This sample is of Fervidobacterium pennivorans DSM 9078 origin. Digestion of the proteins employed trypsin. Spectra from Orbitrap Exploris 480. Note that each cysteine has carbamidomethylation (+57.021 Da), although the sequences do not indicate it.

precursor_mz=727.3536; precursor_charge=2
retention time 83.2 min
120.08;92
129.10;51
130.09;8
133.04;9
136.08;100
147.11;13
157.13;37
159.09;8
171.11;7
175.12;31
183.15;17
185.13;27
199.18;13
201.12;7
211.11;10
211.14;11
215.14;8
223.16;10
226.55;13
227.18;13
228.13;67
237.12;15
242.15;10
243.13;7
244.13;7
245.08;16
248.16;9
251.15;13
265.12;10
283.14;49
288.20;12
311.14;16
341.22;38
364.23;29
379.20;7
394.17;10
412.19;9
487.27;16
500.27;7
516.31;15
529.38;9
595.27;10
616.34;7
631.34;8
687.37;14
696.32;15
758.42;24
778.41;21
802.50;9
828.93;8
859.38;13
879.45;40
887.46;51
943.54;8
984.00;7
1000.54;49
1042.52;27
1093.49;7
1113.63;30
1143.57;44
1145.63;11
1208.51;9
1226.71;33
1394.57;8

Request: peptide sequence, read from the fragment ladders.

The neutral mass of the precursor (m/z 727.3536, 2+) is 1452.693 Da.

y ions read from the C-terminal end; the starting point is water plus a proton (19.018):
y1 175.12: +156.10 = R
y2 288.20: +113.08 = L/I
y4 516.31: +228.11 = possibly D + L/I, or E + V, or M + P
y5 631.34: +115.03 = D
y6 778.41: +147.07 = F
y7 879.45: +101.04 = T
y8 1042.52: +163.07 = Y
y9 1143.57: +101.05 = T
From the final y ion to the whole peptide (MH+): 310.13 = possibly F + Y

b ladder from the N-terminus, baseline proton = 1.007:
b2 311.14: +310.13 = possibly F + Y
b3 412.19: +101.05 = T

What the steps support is (310.13 Da)TYTFD(228.11 Da)LR; they leave the rest open. I and L are not distinguished.

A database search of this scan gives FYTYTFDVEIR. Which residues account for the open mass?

310.13: FY, 310.132 by calculation
228.11: VE, 228.111 by calculation
Whole peptide: calculated 1452.693 Da, measured 1452.693.

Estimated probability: 99%
Annotated peaks: 175.12: y1, 288.20: y2, 516.31: y4, 631.34: y5, 778.41: y6, 879.45: y7, 1042.52: y8, 1143.57: y9, 311.14: b2, 412.19: b3, 394.17: b3-H2O, 283.14: a2, 120.08: imm(F), 136.08: imm(Y)
Probably co-isolated: LADELDKWDSFYTSEMTK (3+), giving 147.11: y1, 185.13: b2, 248.16: y2, 379.20: y3, 696.32: y6, 859.38: y7, 1093.49: y9, 1208.51: y10